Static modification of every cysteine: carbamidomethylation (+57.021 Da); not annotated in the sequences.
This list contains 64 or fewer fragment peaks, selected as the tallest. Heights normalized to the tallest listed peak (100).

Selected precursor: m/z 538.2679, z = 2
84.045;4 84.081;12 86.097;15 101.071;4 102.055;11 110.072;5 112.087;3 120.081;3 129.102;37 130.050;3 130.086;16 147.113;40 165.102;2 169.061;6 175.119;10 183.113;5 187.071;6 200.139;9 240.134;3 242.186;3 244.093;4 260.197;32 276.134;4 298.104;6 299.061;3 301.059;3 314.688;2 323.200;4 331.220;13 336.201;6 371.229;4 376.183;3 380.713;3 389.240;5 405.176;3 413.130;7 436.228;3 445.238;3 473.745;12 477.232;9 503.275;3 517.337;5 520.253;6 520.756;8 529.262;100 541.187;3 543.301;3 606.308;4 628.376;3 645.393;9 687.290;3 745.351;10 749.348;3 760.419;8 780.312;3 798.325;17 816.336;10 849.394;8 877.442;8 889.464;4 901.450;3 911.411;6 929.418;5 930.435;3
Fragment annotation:
84.045  imm E-H2O
84.081  imm K-NH3
86.097  imm L/I
101.071  imm Q
102.055  a1
129.102  y1-H2O
130.086  y1-NH3
147.113  y1
169.061  b2-H2O
187.071  b2
242.186  y2-H2O
244.093  int(DQ)
260.197  y2
298.104  b3-H2O
314.688  y5-NH3^2+
323.200  y5^2+
371.229  y3-H2O
380.713  y6^2+
389.240  y3
413.130  b4-H2O
436.228  y7-H2O^2+
445.238  y7^2+
473.745  y8^2+
517.337  y4
529.262  parent-H2O^2+
541.187  b5-H2O
645.393  y5
687.290  b6
760.419  y6
798.325  b7-H2O
816.336  b7
889.464  y7
911.411  b8-H2O
929.418  b8
Best candidate: EGEDQKEIK
Assignment confidence: confident
Modified residues: none
Elemental formula: C44H74N12O19
Precursor mass error: +1.8 ppm
Intensity explained: 73%
Observed mass: 1074.521 Da
Stretches of unproven order: none

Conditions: Taxon: Homo sapiens. Conditions of this sample: material: glioblastoma cell line cells. Which fragmentation method? HCD.